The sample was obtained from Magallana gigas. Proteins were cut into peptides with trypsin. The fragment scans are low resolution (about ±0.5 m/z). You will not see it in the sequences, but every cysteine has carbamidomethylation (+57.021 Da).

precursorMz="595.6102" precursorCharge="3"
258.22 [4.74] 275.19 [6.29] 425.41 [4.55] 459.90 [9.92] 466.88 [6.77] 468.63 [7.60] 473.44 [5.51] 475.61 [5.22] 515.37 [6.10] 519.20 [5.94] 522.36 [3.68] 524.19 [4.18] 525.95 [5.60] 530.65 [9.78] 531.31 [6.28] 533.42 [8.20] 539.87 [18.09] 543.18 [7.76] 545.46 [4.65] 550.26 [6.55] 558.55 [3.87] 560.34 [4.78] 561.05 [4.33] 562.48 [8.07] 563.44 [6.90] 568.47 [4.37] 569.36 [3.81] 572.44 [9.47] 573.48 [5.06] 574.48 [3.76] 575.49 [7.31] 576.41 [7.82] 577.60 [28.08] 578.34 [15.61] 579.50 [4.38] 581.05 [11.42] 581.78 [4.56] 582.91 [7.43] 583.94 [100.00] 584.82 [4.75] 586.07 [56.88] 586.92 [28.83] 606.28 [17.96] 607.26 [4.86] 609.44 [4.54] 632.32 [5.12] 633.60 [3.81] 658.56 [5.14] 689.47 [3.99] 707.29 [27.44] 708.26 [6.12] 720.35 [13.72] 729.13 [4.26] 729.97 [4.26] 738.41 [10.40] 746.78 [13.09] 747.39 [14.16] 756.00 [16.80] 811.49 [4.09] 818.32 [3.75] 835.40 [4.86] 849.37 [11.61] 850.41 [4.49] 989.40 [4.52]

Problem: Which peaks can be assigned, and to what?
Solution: y4 = 519.20, y5 = 606.28, y6 = 707.29, y7 = 835.40, y9^2 = 533.42, b4 = 550.26, b6 = 720.35, b7 = 849.37, b9^2 = 539.87, b13^2 = 756.00, y8-H2O^2 = 459.90, y13-H2O^2 = 738.41, b9-H2O^2 = 530.65, b13-H2O^2 = 746.78, y6+i = 708.26, b7+i = 850.41

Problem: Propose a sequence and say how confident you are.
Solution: YKEEGLETQTSEDQK
Certainty: 99%
Next best: none found